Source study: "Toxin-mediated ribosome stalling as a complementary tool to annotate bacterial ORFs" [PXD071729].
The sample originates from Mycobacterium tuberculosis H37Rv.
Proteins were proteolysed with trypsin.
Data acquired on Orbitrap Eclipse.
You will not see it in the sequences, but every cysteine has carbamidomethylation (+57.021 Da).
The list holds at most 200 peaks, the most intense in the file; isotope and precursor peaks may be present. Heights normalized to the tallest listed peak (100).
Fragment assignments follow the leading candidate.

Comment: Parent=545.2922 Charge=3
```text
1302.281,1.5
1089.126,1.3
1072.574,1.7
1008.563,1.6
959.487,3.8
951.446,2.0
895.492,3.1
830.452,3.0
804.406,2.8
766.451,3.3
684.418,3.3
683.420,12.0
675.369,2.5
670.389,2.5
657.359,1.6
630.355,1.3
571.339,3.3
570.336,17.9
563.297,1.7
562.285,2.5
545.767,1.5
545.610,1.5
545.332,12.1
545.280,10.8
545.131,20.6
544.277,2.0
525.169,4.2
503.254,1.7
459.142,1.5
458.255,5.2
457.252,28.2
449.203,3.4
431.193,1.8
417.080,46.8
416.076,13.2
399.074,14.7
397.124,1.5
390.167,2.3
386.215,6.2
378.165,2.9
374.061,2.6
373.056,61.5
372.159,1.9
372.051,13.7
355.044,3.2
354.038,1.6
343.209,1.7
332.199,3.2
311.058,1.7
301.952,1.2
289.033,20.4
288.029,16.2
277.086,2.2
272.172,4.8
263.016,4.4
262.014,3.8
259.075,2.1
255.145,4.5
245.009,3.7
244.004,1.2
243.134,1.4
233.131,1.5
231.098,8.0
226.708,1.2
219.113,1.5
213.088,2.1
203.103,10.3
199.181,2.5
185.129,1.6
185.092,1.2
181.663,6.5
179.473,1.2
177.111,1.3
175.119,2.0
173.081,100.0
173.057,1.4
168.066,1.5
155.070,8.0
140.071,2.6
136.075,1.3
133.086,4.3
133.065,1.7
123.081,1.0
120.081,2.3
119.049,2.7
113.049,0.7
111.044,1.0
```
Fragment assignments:
- y4, 457.252
- y5, 570.336
- y6, 683.420
- a2, 203.103
- b2, 231.098
- y3, 386.215
- y4 13C, 458.255
- y2, 272.172
- y2-NH3, 255.145
- y8, 959.487
- b4, 449.203
- y6 13C, 684.418
- y5 13C, 571.339
- y7-CH4SO, 766.451
- int FAL, 332.199
- y8-CH4SO, 895.492
- y7, 830.452
- b3, 378.165
- b7, 804.406
- b6, 675.369
- b5, 562.285
- int LEM[Oxidation], 390.167
- imm. F, 120.081
- b2-H2O, 213.088
- b8, 951.446
- y1, 175.119
- int LEM[Oxidation]-H2O, 372.159
- b4-H2O, 431.193
- int LLEM[Oxidation], 503.254
- y9, 1072.574
- b6-H2O, 657.359
Peptide matches:
#1 TEFALLEM[Oxidation]LIANPR (99%)
Elemental formula: C73H120N18O22S; Precursor error: +0.1 ppm; Intensity explained: 26%; Precursor neutral mass: 1632.855 Da; Order not fixed by the main ion series: T1-E2